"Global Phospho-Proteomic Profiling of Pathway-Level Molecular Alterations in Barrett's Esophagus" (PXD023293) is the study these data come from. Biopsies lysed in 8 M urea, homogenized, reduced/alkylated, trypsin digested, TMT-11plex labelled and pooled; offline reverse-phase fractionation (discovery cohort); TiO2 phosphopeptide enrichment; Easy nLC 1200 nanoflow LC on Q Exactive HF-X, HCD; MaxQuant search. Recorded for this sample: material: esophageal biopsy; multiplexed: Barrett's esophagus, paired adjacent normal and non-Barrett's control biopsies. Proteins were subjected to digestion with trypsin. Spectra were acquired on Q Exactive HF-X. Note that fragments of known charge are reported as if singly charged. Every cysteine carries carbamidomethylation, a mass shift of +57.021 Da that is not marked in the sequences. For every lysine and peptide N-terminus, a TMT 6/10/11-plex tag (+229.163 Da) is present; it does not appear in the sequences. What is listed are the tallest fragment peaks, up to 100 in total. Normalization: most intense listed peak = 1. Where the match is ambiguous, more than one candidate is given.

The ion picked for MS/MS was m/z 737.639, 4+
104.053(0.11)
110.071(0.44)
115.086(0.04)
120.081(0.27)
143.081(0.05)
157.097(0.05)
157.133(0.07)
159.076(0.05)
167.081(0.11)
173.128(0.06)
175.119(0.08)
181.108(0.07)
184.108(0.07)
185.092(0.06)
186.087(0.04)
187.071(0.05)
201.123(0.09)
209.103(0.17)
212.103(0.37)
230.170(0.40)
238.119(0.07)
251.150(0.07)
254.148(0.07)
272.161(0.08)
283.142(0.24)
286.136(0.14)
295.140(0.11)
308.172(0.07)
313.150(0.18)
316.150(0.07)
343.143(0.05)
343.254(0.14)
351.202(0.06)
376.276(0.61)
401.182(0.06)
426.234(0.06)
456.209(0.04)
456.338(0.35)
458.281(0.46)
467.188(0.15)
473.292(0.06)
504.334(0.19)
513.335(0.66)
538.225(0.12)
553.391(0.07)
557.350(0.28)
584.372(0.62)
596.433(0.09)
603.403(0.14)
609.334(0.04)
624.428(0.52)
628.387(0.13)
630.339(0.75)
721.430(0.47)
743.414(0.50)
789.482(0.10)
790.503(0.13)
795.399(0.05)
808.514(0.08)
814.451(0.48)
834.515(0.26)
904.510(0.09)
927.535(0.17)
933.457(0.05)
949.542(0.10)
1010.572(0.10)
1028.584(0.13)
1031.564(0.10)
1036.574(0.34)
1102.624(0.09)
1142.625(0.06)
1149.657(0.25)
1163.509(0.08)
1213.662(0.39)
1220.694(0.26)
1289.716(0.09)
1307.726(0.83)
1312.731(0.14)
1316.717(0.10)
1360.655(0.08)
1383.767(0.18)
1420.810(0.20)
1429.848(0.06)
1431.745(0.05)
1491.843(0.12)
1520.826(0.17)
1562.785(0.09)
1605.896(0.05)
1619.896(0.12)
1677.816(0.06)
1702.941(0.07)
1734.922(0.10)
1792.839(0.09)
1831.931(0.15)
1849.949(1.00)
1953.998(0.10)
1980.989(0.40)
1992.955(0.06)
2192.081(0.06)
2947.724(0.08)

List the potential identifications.
1. LLPAPSFSLDDMDVDKDPGGMLR, probability 0.99

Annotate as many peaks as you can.
y6 630.339
b4 624.428
intact tag 230.170
b2 456.338
immonium F 120.081
b1 343.254
b6-H2O 790.503
immonium M 104.053
y10 1316.717
y8 1102.624
y14 1792.839
a4 596.433
y12 1562.785
y1 175.119
b6 808.514
b3 553.391
y13 1677.816
y16 1992.955
y11 1431.745
y9++ 609.334